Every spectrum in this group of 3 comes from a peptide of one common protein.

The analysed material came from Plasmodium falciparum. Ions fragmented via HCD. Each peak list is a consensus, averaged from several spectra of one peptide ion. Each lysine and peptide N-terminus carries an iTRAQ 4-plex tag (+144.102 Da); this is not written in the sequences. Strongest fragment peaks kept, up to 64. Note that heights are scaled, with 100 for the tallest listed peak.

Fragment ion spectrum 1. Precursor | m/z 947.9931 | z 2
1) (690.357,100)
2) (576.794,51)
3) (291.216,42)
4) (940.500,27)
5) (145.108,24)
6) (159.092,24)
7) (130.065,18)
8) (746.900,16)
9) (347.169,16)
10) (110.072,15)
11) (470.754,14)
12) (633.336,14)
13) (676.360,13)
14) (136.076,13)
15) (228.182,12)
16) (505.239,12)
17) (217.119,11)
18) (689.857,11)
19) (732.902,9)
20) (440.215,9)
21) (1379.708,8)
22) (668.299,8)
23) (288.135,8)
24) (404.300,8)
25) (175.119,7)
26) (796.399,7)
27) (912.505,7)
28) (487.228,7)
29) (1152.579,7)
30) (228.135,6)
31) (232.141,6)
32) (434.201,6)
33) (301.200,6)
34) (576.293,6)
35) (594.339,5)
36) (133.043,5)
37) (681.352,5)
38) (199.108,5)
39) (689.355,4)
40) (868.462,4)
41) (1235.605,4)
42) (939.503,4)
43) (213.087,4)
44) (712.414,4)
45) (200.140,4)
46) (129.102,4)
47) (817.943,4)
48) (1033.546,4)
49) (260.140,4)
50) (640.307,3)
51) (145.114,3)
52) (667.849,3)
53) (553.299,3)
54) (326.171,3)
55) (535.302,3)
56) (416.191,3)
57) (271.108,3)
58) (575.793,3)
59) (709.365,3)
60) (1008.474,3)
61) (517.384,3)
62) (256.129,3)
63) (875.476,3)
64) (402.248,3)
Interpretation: SDSAYKPDLNIWTP
Est. probability: 99%
Fragment ions:
1) (690.357,100) <b10++>
2) (576.794,51) <b8++>
3) (291.216,42) <unassigned>
4) (940.500,27) <b6+>
5) (145.108,24) <cleaved tag>
6) (159.092,24) <imm. W>
7) (130.065,18) <unassigned>
8) (746.900,16) <b11++>
9) (347.169,16) <b2+>
10) (110.072,15) <unassigned>
11) (470.754,14) <unassigned>
12) (633.336,14) <b9++>
13) (676.360,13) <unassigned>
14) (136.076,13) <imm. Y>
15) (228.182,12) <unassigned>
16) (505.239,12) <b4+>
17) (217.119,11) <y2+>
18) (689.857,11) <unassigned>
19) (732.902,9) <unassigned>
20) (440.215,9) <int(PDLN)>
21) (1379.708,8) <b10+>
22) (668.299,8) <b5+>
23) (288.135,8) <int(WT)>
24) (404.300,8) <unassigned>
25) (175.119,7) <unassigned>
26) (796.399,7) <unassigned>
27) (912.505,7) <a6+>
28) (487.228,7) <b4-H2O+>
29) (1152.579,7) <b8+>
30) (228.135,6) <int(LN)>
31) (232.141,6) <b1+>
32) (434.201,6) <b3+>
33) (301.200,6) <unassigned>
34) (576.293,6) <unassigned>
35) (594.339,5) <int(SAYK)>
36) (133.043,5) <unassigned>
37) (681.352,5) <b10-H2O++>
38) (199.108,5) <y2-H2O+>
39) (689.355,4) <unassigned>
40) (868.462,4) <unassigned>
41) (1235.605,4) <unassigned>
42) (939.503,4) <unassigned>
43) (213.087,4) <int(PD)>
44) (712.414,4) <unassigned>
45) (200.140,4) <int(LN-CO)>
46) (129.102,4) <unassigned>
47) (817.943,4) <unassigned>
48) (1033.546,4) <unassigned>
49) (260.140,4) <int(WT-CO)>
50) (640.307,3) <a5+>
51) (145.114,3) <unassigned>
52) (667.849,3) <unassigned>
53) (553.299,3) <int(PDLNI)>
54) (326.171,3) <int(PDL)>
55) (535.302,3) <unassigned>
56) (416.191,3) <b3-H2O+>
57) (271.108,3) <unassigned>
58) (575.793,3) <unassigned>
59) (709.365,3) <unassigned>
60) (1008.474,3) <unassigned>
61) (517.384,3) <unassigned>
62) (256.129,3) <unassigned>
63) (875.476,3) <unassigned>
64) (402.248,3) <unassigned>

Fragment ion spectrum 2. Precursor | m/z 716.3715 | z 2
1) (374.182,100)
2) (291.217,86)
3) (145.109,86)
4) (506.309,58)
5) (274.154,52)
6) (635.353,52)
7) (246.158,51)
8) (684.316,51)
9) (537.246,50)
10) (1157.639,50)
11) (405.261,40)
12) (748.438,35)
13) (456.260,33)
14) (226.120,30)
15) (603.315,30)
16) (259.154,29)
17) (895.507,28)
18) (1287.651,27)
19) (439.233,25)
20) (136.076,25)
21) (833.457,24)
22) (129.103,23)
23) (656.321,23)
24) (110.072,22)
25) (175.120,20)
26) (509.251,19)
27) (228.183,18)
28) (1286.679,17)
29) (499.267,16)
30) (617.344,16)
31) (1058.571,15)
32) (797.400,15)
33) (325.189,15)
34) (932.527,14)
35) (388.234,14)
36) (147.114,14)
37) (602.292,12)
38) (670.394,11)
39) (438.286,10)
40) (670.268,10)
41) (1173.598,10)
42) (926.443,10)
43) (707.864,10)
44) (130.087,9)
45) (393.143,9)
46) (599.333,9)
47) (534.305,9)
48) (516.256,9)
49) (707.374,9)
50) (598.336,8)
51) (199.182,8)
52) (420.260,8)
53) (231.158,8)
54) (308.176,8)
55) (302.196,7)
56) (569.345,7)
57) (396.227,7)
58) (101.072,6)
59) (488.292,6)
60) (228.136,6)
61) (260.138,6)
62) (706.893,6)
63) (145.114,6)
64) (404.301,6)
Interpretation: NDYFIETNK
Est. probability: 99%
Fragment ions:
1) (374.182,100) <b2+>
2) (291.217,86) <y1+>
3) (145.109,86) <cleaved tag>
4) (506.309,58) <y3+>
5) (274.154,52) <unassigned>
6) (635.353,52) <y4+>
7) (246.158,51) <unassigned>
8) (684.316,51) <b4+>
9) (537.246,50) <b3+>
10) (1157.639,50) <unassigned>
11) (405.261,40) <y2+>
12) (748.438,35) <y5+>
13) (456.260,33) <unassigned>
14) (226.120,30) <unassigned>
15) (603.315,30) <unassigned>
16) (259.154,29) <b1+>
17) (895.507,28) <y6+>
18) (1287.651,27) <unassigned>
19) (439.233,25) <unassigned>
20) (136.076,25) <imm. Y>
21) (833.457,24) <unassigned>
22) (129.103,23) <unassigned>
23) (656.321,23) <a4+>
24) (110.072,22) <unassigned>
25) (175.120,20) <unassigned>
26) (509.251,19) <a3+>
27) (228.183,18) <unassigned>
28) (1286.679,17) <unassigned>
29) (499.267,16) <unassigned>
30) (617.344,16) <y4-H2O+>
31) (1058.571,15) <y7+>
32) (797.400,15) <b5+>
33) (325.189,15) <unassigned>
34) (932.527,14) <unassigned>
35) (388.234,14) <y2-NH3+>
36) (147.114,14) <unassigned>
37) (602.292,12) <unassigned>
38) (670.394,11) <unassigned>
39) (438.286,10) <unassigned>
40) (670.268,10) <unassigned>
41) (1173.598,10) <y8+>
42) (926.443,10) <b6+>
43) (707.864,10) <precursor-NH3++>
44) (130.087,9) <unassigned>
45) (393.143,9) <unassigned>
46) (599.333,9) <unassigned>
47) (534.305,9) <unassigned>
48) (516.256,9) <unassigned>
49) (707.374,9) <precursor-H2O++>
50) (598.336,8) <unassigned>
51) (199.182,8) <unassigned>
52) (420.260,8) <unassigned>
53) (231.158,8) <a1+>
54) (308.176,8) <unassigned>
55) (302.196,7) <unassigned>
56) (569.345,7) <unassigned>
57) (396.227,7) <unassigned>
58) (101.072,6) <unassigned>
59) (488.292,6) <y3-H2O+>
60) (228.136,6) <unassigned>
61) (260.138,6) <unassigned>
62) (706.893,6) <unassigned>
63) (145.114,6) <unassigned>
64) (404.301,6) <unassigned>

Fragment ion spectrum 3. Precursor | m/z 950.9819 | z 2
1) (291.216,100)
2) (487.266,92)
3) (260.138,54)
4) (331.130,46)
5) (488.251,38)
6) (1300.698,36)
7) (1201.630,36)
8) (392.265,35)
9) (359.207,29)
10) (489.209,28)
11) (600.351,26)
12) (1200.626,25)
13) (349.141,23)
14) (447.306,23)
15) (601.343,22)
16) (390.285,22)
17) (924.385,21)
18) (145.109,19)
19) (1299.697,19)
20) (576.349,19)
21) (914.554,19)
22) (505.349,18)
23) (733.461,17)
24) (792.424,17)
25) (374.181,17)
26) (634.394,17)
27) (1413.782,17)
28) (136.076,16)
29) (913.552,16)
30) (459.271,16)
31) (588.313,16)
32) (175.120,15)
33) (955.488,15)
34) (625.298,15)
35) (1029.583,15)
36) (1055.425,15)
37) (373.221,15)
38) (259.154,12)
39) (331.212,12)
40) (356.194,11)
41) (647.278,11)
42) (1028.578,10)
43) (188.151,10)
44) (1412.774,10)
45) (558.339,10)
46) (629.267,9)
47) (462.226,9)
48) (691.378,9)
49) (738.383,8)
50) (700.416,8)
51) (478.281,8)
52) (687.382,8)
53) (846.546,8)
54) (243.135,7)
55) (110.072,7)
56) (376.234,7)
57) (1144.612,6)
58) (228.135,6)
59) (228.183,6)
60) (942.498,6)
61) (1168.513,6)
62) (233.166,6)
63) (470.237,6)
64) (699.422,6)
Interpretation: NDDGTYNMIVEITK
Est. probability: 99%
Fragment ions:
1) (291.216,100) <y1+>
2) (487.266,92) <unassigned>
3) (260.138,54) <unassigned>
4) (331.130,46) <unassigned>
5) (488.251,38) <unassigned>
6) (1300.698,36) <unassigned>
7) (1201.630,36) <unassigned>
8) (392.265,35) <y2+>
9) (359.207,29) <unassigned>
10) (489.209,28) <b3+>
11) (600.351,26) <unassigned>
12) (1200.626,25) <unassigned>
13) (349.141,23) <unassigned>
14) (447.306,23) <unassigned>
15) (601.343,22) <unassigned>
16) (390.285,22) <unassigned>
17) (924.385,21) <b7+>
18) (145.109,19) <cleaved tag>
19) (1299.697,19) <unassigned>
20) (576.349,19) <unassigned>
21) (914.554,19) <unassigned>
22) (505.349,18) <y3+>
23) (733.461,17) <y5+>
24) (792.424,17) <unassigned>
25) (374.181,17) <b2+>
26) (634.394,17) <y4+>
27) (1413.782,17) <y11+ isotope>
28) (136.076,16) <imm. Y>
29) (913.552,16) <unassigned>
30) (459.271,16) <unassigned>
31) (588.313,16) <unassigned>
32) (175.120,15) <unassigned>
33) (955.488,15) <unassigned>
34) (625.298,15) <unassigned>
35) (1029.583,15) <unassigned>
36) (1055.425,15) <b8+>
37) (373.221,15) <unassigned>
38) (259.154,12) <b1+>
39) (331.212,12) <unassigned>
40) (356.194,11) <unassigned>
41) (647.278,11) <b5+>
42) (1028.578,10) <unassigned>
43) (188.151,10) <unassigned>
44) (1412.774,10) <y11+>
45) (558.339,10) <unassigned>
46) (629.267,9) <b5-H2O+>
47) (462.226,9) <unassigned>
48) (691.378,9) <unassigned>
49) (738.383,8) <unassigned>
50) (700.416,8) <unassigned>
51) (478.281,8) <unassigned>
52) (687.382,8) <unassigned>
53) (846.546,8) <y6+>
54) (243.135,7) <unassigned>
55) (110.072,7) <unassigned>
56) (376.234,7) <unassigned>
57) (1144.612,6) <unassigned>
58) (228.135,6) <unassigned>
59) (228.183,6) <unassigned>
60) (942.498,6) <unassigned>
61) (1168.513,6) <b9+>
62) (233.166,6) <unassigned>
63) (470.237,6) <unassigned>
64) (699.422,6) <unassigned>

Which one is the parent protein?
Probable inorganic pyrophosphatase (MAL3P6.3, O77392).

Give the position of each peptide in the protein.
NDYFIETNK (34-42), NDDGTYNMIVEITK (118-131), SDSAYKPDLNIWTP (367-380).

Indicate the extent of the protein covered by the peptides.
Covered residues: 37/380 (10%).